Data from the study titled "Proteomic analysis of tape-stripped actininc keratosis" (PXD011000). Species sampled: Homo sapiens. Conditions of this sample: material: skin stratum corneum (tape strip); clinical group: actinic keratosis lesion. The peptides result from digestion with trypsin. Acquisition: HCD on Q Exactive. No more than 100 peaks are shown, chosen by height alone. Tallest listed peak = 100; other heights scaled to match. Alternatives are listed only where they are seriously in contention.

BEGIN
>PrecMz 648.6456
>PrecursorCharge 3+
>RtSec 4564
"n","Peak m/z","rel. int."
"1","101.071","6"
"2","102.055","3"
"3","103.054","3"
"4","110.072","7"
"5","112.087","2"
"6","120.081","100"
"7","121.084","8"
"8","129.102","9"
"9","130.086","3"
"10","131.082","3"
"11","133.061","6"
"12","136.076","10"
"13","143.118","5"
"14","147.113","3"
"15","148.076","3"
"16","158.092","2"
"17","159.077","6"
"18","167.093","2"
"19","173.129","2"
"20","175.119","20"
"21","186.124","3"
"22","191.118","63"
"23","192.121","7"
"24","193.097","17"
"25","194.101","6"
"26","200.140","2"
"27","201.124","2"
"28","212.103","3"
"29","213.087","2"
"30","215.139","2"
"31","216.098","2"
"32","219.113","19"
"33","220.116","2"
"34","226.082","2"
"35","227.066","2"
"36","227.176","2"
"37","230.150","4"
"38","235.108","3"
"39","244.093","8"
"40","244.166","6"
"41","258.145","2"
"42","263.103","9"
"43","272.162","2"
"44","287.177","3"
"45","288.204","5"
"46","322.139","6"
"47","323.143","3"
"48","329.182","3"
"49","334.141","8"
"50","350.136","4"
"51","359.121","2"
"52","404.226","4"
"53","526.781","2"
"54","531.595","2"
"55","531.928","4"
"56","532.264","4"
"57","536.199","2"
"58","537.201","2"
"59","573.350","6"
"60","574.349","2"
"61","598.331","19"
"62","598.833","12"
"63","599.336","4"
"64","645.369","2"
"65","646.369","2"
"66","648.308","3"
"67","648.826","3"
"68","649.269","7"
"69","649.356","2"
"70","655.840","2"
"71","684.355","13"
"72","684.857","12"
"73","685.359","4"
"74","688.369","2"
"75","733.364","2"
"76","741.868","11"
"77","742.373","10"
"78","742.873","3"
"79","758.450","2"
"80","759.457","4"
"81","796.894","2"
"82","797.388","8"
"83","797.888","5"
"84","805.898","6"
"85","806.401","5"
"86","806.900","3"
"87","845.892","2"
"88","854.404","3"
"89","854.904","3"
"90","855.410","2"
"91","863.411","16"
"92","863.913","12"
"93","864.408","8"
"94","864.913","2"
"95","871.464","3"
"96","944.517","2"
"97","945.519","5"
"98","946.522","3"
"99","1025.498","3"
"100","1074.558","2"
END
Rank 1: AFDQDGDGHITVDELRR
Confidence: secure
Could also be: none in contention
Mods: none | Precursor error: +0.8 ppm | Intensity explained: 71% | Source protein: Calmodulin-like protein 5 (CALML5, Q9NZT1) | Location: 89-105 | Precursor neutral mass: 1942.915 Da | Residues whose order the peaks leave open: A1-F2, G8-V12, E14-R16
What each peak is: 101.071 = immonium Q; 102.055 = immonium E; 110.072 = immonium H; 112.087 = immonium R-17; 120.081 = immonium F; 121.084 = immonium F+i; 158.092 = y1-17; 173.129 = int(TV-28); 175.119 = y1; 191.118 = a2; 192.121 = a2+i; 201.124 = int(TV); 215.139 = int(IT); 216.098 = int(DQ-28); 219.113 = b2; 220.116 = b2+i; 235.108 = int(FD-28); 244.093 = int(DQ); 263.103 = int(FD); 287.177 = y4^2; 334.141 = b3; 359.121 = int(DQD); 573.350 = y4; 574.349 = y4+i; 598.331 = y10^2; 598.833 = y10^2+i; 599.336 = y10^2+2i; 655.840 = y11^2; 684.355 = y12^2; 684.857 = y12^2+i; 685.359 = y12^2+2i; 688.369 = y5; 741.868 = y13^2; 742.373 = y13^2+i; 742.873 = y13^2+2i; 796.894 = y14-18^2; 797.388 = y14-17^2; 797.888 = y14-17^2+i; 805.898 = y14^2; 806.401 = y14^2+i; 806.900 = y14^2+2i; 854.404 = y15-18^2; 854.904 = y15-18^2+i; 855.410 = y15-18^2+2i; 863.411 = y15^2; 863.913 = y15^2+i; 864.408 = y15^2+2i; 864.913 = y15^2+3i; 871.464 = y7-17